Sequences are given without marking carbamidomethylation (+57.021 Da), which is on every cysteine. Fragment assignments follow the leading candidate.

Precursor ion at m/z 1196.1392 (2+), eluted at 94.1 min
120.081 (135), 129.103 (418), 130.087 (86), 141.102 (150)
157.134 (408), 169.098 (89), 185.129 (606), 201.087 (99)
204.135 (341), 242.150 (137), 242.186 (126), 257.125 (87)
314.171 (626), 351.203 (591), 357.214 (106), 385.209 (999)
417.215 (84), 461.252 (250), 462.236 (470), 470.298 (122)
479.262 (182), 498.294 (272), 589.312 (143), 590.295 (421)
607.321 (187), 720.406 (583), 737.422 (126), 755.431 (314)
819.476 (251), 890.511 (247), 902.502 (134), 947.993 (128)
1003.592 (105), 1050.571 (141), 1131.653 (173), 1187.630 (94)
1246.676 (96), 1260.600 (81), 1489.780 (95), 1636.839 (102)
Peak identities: -
Suggested sequence: not identified

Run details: Species listed for the study: Escherichia coli and Homo sapiens. Recorded for this sample: strain: HEK-293; material: cells; method: Q Exactive, data-dependent HCD, unlabeled. Cleaved with trypsin. Peptides were fragmented with HCD.